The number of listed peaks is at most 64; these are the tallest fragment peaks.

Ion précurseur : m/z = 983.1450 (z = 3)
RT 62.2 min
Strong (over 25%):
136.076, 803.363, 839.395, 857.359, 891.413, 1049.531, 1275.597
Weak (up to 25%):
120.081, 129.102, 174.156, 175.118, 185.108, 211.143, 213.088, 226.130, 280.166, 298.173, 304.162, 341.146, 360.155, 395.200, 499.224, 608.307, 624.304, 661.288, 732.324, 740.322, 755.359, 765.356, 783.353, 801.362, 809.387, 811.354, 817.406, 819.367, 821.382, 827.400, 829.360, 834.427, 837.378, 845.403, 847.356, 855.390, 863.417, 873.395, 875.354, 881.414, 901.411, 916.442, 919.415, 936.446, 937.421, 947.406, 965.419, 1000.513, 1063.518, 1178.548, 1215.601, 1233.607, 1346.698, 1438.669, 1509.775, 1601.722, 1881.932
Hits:
- KEMSTYVPLPSIYYPDFIAANQDER, almost certain, 99%
PTMs: none | Chemical formula: C134H199N31O42S | Monoisotopic mass: 2946.4110 Da | Share of listed intensity explained: 57% | Backbone bonds with an ion: 17 of 24 | Precursor neutral mass: 2946.413 Da
Peaks accounted for: 1275.60: y11, 839.40: b7, 803.36: y7, 1049.53: b9, 136.08: immonium Y, 919.42: b8-NH3, 1063.52: y9, 1438.67: y12, 732.32: y6, 916.44: y8, 1215.60: b11-H2O, 1346.70: b12, 801.36: y13++, 1233.61: b11, 360.16: internal PDF, 901.41: y15++, 304.16: y2, 661.29: y5, 1178.55: y10, 213.09: internal PD, 1509.78: b13, 1601.72: y13, 740.32: b6, 821.38: b7-H2O, 936.45: b8, 280.17: internal LPS-H2O, 120.08: immonium F, 298.17: internal LPS, 175.12: y1, 608.31: b11-H2O++, 211.14: internal PL, 624.30: internal PSIYY

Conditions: Proteins were digested with trypsin.